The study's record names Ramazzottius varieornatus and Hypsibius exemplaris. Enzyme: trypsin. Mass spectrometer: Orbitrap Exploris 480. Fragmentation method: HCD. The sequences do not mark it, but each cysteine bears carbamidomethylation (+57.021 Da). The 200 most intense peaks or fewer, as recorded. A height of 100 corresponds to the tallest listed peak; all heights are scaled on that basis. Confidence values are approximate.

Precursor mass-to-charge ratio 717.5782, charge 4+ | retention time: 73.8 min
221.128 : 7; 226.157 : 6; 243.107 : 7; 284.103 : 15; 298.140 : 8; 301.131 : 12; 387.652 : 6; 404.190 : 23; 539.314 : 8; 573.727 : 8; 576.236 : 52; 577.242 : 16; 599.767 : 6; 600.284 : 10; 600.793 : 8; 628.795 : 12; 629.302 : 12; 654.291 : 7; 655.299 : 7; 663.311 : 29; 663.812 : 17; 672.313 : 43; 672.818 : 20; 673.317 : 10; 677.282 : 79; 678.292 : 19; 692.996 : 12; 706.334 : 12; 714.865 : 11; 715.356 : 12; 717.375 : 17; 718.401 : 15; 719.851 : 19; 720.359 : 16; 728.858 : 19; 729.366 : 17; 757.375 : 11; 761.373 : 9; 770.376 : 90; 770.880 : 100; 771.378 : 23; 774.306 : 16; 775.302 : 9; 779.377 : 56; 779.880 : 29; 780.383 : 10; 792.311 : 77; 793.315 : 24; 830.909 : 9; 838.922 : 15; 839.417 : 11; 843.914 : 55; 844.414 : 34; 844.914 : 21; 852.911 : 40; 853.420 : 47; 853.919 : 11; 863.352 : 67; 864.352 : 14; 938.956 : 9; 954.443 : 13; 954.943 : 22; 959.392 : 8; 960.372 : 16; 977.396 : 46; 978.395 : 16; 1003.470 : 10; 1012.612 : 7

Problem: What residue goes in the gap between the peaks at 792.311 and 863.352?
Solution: Here the gap is 71.041, a match for alanine (A) with its residue mass of 71.037.

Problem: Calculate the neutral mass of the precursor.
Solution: 2866.284 Da, i.e. (m/z − 1.00728) × 4.

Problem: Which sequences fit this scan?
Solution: {"KPAEIYTGSHDGSITFWNADTGDNDR": "99%"}

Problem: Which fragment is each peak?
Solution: b2 (226.16), int PAE (298.14), int WN (301.13), y7-H2O^2+ (387.65), y3 (404.19), b5 (539.31), y10-NH3^2+ (573.73), y5 (576.24), y5 isotope (577.24), b11^2+ (600.28), b12^2+ (628.80), b12^2+ isotope (629.30), b13-H2O^2+ (663.31), b13-H2O^2+ isotope (663.81), b13^2+ (672.31), b13^2+ isotope (672.82), b13^2+ 2nd isotope (673.32), y6 (677.28), b14-H2O^2+ (719.85), b14-H2O^2+ isotope (720.36), b14^2+ (728.86), b14^2+ isotope (729.37), b15-H2O^2+ (770.38), b15-NH3^2+ (770.88), b15-NH3^2+ isotope (771.38), y7-H2O (774.31), y7-H2O isotope (775.30), b15^2+ (779.38), b15^2+ isotope (779.88), b15^2+ 2nd isotope (780.38), y7 (792.31), y7 isotope (793.32), b16-H2O^2+ (843.91), b16-H2O^2+ isotope (844.41), b16-H2O^2+ 2nd isotope (844.91), b16^2+ (852.91), b16^2+ isotope (853.42), b16^2+ 2nd isotope (853.92), y8 (863.35), y8 isotope (864.35), y9-H2O (959.39), y9-NH3 (960.37), y9 (977.40), y9 isotope (978.40)

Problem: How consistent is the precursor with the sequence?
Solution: Theoretical m/z = 717.5771, thus error = +1.5 ppm.

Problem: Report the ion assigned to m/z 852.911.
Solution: The peak at m/z 852.911 is b16^2+: the first 16 residues (KPAEIYTGSHDGSITF), charge 2+.

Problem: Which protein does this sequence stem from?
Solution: Actin-interacting protein 1 (RvY_04633-1, A0A1D1UVL5, Ramazzottius varieornatus), residues 334 to 359.